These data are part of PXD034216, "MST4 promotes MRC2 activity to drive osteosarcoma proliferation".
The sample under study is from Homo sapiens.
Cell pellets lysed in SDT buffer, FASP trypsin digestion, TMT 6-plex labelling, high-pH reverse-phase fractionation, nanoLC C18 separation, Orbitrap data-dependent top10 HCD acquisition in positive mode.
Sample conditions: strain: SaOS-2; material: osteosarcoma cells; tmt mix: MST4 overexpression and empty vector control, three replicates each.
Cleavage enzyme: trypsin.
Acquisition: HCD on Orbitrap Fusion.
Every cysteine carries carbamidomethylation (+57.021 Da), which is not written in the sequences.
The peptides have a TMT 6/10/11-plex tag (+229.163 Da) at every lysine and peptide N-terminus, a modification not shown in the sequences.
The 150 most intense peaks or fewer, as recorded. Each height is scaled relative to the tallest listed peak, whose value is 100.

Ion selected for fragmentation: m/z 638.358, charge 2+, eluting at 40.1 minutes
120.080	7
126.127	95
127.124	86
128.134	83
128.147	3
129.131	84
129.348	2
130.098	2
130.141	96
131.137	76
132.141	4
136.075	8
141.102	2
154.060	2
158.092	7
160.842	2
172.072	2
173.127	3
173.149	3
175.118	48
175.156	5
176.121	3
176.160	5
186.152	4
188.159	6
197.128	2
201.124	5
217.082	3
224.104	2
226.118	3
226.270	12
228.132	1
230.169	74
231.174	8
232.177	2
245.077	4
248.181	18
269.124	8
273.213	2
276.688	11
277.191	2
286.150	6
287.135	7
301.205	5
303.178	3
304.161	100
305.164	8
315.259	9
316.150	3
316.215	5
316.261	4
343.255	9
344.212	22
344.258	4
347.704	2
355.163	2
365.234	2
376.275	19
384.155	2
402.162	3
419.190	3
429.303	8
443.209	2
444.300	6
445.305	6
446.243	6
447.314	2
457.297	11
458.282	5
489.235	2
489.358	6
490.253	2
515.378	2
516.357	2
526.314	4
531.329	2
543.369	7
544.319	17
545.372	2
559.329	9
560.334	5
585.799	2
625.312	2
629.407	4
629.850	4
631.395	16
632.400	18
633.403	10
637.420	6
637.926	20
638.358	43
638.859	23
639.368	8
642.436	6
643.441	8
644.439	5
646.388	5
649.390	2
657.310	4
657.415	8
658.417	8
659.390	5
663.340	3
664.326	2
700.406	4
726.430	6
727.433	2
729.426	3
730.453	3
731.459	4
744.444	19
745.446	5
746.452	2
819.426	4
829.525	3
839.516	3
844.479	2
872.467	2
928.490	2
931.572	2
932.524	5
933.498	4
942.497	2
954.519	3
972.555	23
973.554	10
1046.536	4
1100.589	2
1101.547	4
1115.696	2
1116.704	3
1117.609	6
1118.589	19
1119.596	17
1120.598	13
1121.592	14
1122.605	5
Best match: NLSLSIDER (secure, 99%)
Modifications: only the fixed ones
Chemical formula: C51[13C]4H95N14[15N]O19
Calculated mass: 1274.7033 Da
Matched intensity: 65%
Source protein: RNA-binding protein 12B (RBM12B, Q8IXT5)
Position in protein: 290-298
Organism: Homo sapiens
Neutral mass: 1274.701 Da
Ions assigned:
* 126.127 = tag reporter
* 127.124 = tag reporter
* 128.134 = tag reporter
* 129.131 = tag reporter
* 130.141 = tag reporter
* 131.137 = tag reporter
* 132.141 = tag reporter iso1
* 158.092 = y1-NH3
* 175.118 = y1
* 176.121 = y1 iso1
* 230.169 = tag ion
* 231.174 = tag ion iso1
* 232.177 = tag ion iso2
* 286.150 = y2-H2O
* 287.135 = y2-NH3
* 304.161 = y2
* 305.164 = y2 iso1
* 316.150 = int SID
* 316.215 = a1
* 344.212 = b1
* 402.162 = y3-NH3
* 419.190 = y3
* 429.303 = a2
* 457.297 = b2
* 526.314 = b3-H2O
* 629.850 = p-NH3²⁺
* 638.358 = p²⁺
* 638.859 = p²⁺ iso1
* 657.415 = b4
* 726.430 = b5-H2O
* 727.433 = b5-H2O iso1
* 744.444 = b5
* 745.446 = b5 iso1
* 746.452 = b5 iso2
* 819.426 = y7
* 839.516 = b6-H2O
* 972.555 = b7
* 973.554 = b7 iso1